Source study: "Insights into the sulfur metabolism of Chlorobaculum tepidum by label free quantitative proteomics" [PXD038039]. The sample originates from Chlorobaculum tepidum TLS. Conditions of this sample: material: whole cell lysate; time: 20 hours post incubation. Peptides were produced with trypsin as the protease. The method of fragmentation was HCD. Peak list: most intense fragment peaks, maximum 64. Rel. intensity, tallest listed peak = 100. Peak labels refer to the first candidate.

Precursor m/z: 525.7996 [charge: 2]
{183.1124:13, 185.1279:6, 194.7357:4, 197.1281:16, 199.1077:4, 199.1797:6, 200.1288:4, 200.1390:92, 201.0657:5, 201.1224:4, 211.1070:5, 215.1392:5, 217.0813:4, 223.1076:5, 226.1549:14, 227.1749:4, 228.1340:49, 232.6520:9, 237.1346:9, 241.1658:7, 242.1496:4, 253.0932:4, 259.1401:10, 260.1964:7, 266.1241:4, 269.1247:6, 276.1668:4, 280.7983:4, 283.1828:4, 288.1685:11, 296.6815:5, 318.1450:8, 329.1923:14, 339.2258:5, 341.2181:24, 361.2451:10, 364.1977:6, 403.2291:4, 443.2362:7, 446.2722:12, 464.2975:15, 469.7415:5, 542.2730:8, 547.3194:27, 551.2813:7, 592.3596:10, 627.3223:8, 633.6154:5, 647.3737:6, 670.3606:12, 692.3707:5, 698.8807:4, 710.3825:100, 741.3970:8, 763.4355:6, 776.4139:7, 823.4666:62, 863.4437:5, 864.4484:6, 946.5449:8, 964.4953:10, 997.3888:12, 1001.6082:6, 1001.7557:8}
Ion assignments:
183.1124	internal VT-H2O
199.1797	internal LI-CO
200.1390	a2
201.1224	internal VT
211.1070	b2-NH3
227.1749	internal LI
228.1340	b2
259.1401	y2-NH3
276.1668	y2
341.2181	b3
403.2291	y7-H2O^2
446.2722	y4
547.3194	y5
692.3707	y6-H2O
710.3825	y6
823.4666	y7
ID: NLIYTAVTR
ID confidence: high, 99%
Mods: none
Theoretical neutral mass: 1049.5869 Da
Precursor error: -2.2 ppm
Explained intensity: 55%
Bonds covered: 5 of 8
From protein: ATP-dependent RecD2 DNA helicase (recD2, Q8KCL3)
Protein positions: 681-689
Observed mass: 1049.585 Da
Probable co-eluting peptide: KVVHQIPVVHTSESGAATLK [z=4] - y2 260.1964, y3 361.2451, b4 464.2975, b5 592.3596, y7 647.3737, y8 776.4139, y9 863.4437, y10 964.4953